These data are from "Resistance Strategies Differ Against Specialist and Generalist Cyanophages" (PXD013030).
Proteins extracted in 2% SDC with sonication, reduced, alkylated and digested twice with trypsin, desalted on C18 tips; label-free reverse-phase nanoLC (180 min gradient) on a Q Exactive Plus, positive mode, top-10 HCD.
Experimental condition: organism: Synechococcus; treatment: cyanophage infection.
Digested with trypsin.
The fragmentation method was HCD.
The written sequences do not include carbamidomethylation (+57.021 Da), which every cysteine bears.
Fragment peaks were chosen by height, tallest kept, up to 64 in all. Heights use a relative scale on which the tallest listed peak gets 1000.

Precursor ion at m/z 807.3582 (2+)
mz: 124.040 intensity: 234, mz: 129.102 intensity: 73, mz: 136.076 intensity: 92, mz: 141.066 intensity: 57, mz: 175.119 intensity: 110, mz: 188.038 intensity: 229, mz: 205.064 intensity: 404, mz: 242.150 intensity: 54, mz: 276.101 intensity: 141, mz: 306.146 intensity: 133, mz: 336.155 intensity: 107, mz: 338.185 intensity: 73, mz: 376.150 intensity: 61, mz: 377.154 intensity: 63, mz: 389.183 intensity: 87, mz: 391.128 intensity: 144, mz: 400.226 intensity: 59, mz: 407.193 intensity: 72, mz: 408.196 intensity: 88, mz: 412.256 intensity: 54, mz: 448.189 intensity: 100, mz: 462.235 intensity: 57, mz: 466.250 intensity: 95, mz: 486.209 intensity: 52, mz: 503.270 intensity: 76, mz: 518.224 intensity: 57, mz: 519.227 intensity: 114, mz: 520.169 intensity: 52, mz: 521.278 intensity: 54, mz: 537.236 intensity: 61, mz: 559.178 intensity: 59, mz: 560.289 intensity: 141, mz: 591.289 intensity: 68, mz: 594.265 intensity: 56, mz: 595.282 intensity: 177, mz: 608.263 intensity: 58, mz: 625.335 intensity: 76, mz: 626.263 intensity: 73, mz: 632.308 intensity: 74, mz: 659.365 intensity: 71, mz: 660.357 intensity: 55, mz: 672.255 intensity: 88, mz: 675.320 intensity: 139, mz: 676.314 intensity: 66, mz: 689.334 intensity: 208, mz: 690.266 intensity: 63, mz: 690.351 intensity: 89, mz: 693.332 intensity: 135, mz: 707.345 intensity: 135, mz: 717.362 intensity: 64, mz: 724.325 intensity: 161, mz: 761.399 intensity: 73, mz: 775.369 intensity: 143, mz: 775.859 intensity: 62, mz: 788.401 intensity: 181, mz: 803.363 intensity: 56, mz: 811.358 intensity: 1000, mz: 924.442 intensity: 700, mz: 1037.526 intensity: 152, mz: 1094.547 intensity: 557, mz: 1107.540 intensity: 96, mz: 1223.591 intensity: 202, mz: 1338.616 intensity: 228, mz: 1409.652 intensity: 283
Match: GM(ox)ADEGLISEEQYR [99%]
Theoretical neutral mass: 1612.7039 Da
Precursor error: -1.3 ppm
Explained intensity: 54%
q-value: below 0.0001
Explained peaks:
- 175.119: y1
- 338.185: y2
- 595.282: y4
- 724.325: y5
- 811.358: y6
- 924.442: y7
- 1037.526: y8
- 1094.547: y9
- 1223.591: y10
- 1338.616: y11
- 1409.652: y12
- 205.064: b2
- 276.101: b3
- 391.128: b4
- 520.169: b5
- 803.363: b8
- 141.066: b2-CH4SO
- 559.178: b6-H2O
- 775.369: a8
- 136.076: imm Y